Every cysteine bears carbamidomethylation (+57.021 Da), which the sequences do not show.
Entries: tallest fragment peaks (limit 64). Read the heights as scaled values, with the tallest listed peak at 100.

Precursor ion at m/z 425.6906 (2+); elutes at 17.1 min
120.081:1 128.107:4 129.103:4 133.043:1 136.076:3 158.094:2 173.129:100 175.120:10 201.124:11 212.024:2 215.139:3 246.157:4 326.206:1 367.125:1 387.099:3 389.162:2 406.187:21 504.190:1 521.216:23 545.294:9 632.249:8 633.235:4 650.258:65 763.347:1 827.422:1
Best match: SLEDCAR (prob. 0.99)
PTMs: only the fixed ones; Molecular formula: C32H55N11O14S; Theoretical neutral mass: 849.3651 Da; Cleavages seen: 6 of 6; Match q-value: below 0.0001; From protein: Carbohydrate kinase, PfkB family (BruAb1_0165, Q57FK7); Location: 293-299; Protein's organism: Brucella abortus; Order not shown by the fragments: none
Peak identities: 133.04 [imm(C(cam))], 158.09 [y1-NH3], 173.13 [a2], 175.12 [y1], 201.12 [b2], 246.16 [y2], 389.16 [y3-NH3], 406.19 [y3], 504.19 [y4-NH3], 521.22 [y4], 632.25 [y5-H2O], 633.24 [y5-NH3], 650.26 [y5], 763.35 [y6]

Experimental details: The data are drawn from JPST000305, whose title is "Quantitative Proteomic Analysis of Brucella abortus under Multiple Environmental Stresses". This sample is of Brucella abortus origin. Protein digestion was performed with trypsin. The instrument used was Q Exactive.